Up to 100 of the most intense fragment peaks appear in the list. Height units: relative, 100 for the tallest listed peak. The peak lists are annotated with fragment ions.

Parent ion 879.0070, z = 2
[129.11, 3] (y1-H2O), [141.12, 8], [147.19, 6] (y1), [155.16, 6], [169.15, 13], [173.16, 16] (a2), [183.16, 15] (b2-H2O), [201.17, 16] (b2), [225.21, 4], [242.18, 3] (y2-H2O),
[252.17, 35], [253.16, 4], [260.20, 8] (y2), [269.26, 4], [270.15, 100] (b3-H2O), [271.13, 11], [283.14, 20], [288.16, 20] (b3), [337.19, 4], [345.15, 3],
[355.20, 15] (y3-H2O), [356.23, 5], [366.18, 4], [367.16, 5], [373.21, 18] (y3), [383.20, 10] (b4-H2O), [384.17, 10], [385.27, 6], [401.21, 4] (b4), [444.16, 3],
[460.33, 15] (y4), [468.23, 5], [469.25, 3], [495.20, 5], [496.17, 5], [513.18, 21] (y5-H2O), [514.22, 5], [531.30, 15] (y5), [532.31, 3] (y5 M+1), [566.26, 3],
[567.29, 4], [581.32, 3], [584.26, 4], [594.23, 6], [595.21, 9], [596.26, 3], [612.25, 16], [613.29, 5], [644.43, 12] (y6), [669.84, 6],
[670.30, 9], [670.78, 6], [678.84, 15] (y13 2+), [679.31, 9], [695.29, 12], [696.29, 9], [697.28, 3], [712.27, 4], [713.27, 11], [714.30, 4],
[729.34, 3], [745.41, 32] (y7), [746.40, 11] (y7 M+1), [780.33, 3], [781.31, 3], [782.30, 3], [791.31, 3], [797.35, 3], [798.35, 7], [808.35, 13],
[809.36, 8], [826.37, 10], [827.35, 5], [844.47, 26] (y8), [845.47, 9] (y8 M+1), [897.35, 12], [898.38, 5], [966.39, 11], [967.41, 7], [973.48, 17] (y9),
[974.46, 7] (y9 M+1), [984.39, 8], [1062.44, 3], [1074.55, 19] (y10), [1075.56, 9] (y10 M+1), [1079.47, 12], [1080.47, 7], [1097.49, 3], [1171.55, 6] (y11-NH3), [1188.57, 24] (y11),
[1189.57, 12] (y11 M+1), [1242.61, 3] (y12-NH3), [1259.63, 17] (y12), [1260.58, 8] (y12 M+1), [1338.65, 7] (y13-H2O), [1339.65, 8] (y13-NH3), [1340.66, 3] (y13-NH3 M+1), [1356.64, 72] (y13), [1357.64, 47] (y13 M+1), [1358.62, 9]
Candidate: LSSLPANTEVTLASLIK
P(correct): 99%
Chemical formula: C78H137N19O26; Error: +0.7 ppm; Share of listed intensity explained: 60%; Cleavages seen: 15 of 16; Protein's organism: Trichodesmium erythraeum; Precursor neutral mass: 1755.999 Da; Order not shown by the fragments: L1-S2

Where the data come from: Species: Trichodesmium erythraeum IMS101. Digestion enzyme: trypsin. Instrument of acquisition: Orbitrap Fusion. Fragments were measured at unit resolution, so match them within 0.5 m/z.